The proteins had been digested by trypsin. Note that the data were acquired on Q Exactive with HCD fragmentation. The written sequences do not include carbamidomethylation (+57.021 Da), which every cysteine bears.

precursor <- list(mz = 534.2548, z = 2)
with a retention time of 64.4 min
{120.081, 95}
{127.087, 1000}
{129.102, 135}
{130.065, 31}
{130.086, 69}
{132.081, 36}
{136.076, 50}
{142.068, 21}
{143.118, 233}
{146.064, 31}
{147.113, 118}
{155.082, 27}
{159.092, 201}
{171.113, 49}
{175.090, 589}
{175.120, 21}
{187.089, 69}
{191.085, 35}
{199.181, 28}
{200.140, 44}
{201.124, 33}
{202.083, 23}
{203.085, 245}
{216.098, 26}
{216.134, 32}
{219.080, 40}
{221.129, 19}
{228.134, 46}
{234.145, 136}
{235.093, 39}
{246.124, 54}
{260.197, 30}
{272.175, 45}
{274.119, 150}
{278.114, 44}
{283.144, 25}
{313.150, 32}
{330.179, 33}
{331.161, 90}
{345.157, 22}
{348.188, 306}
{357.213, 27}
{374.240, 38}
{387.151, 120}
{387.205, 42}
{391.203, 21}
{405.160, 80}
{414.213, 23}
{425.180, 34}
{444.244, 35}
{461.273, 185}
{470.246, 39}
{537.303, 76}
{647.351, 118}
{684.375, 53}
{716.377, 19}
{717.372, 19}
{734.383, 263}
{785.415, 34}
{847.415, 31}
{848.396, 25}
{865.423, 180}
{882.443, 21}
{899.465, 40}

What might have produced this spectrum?
AMMSWINSK
Posterior probability: 99%

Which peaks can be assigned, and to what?
a2 at 175.090; y3 at 348.188; y6 at 734.383; b2 at 203.085; immonium W at 159.092; y4 at 461.273; y7 at 865.423; int SW at 274.119; y2 at 234.145; y1-H2O at 129.102; int MSW-H2O at 387.151; y5 at 647.351; y1 at 147.113; y3-NH3 at 331.161; int MSW at 405.160; y1-NH3 at 130.086; int SW-CO at 246.124; int IN at 228.134; int IN-CO at 200.140; int SWI at 387.205; int MS at 219.080; int MS-CO at 191.085; y4-NH3 at 444.244; y3-H2O at 330.179; y2-H2O at 216.134; y7-H2O at 847.415; y7-NH3 at 848.396; int NS at 202.083; int WIN at 414.213; y6-H2O at 716.377

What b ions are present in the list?
b2.

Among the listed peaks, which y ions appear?
y1, y2, y3, y4, y5, y6 and y7.